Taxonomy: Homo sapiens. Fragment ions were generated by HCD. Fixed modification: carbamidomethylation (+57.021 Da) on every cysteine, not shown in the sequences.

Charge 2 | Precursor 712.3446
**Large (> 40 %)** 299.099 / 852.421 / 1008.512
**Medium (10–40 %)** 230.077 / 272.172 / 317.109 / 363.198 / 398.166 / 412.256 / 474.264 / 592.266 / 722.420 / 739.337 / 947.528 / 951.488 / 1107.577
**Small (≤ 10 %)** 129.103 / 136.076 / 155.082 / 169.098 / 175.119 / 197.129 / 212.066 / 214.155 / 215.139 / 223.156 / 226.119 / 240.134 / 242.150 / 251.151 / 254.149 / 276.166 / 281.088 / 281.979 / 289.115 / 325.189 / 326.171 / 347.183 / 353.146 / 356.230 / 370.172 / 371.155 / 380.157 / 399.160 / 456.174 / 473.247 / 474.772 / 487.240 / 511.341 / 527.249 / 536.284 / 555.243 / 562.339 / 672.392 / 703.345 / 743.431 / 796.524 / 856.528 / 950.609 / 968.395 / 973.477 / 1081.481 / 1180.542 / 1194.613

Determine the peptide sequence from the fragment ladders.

The precursor m/z of 712.3446 at charge 2+ translates to a neutral mass of 1422.675 Da.

Start at 19.018 (water plus a proton) and follow the y series from the C-terminus:
y1 175.119: +156.101 = R
y2 276.166: +101.047 = T
y3 363.198: +87.032 = S
y5 592.266: +229.068 = a gap, perhaps D + N
y6 739.337: +147.071 = F
y7 852.421: +113.084 = L/I
y8 951.488: +99.067 = V
y9 1008.512: +57.024 = G
y10 1107.577: +99.065 = V
y11 1194.613: +87.036 = S
Last y -> MH+ (whole peptide): 229.07 = a gap, perhaps D + N

b ladder, read from the N-terminal end, beginning with a proton (1.007):
b2 230.077: +229.070 = a gap, perhaps D + N
b3 317.109: +87.032 = S

Combined: (229.070 Da)SVGVLF(229.068 Da)STR. These steps give only the mass of each gap. I and L are not distinguished.

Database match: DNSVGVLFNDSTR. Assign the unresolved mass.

229.070 Da is DN, whose residues add up to 229.070.
229.068 Da is ND, whose residues add up to 229.070.
The whole peptide comes to 1422.674 Da, against 1422.675 measured.

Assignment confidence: high, 99%
Ions assigned:
| m/z | ion |
|---|---|
| 175.119 | y1 +R |
| 276.166 | y2 +T |
| 363.198 | y3 +S |
| 592.266 | y5 +ND |
| 739.337 | y6 +F |
| 370.172 | y6²⁺ |
| 852.421 | y7 +L |
| 951.488 | y8 +V |
| 1008.512 | y9 +G |
| 1107.577 | y10 +V |
| 1194.613 | y11 +S |
| 230.077 | b2 +DN |
| 317.109 | b3 +S |
| 212.066 | b2-H2O |
| 299.099 | b3-H2O |
| 398.166 | b4-H2O |
| 456.174 | b5-NH3 |
| 555.243 | b6-NH3 |
| 289.115 | a3 |
| 703.345 | p-H2O²⁺ |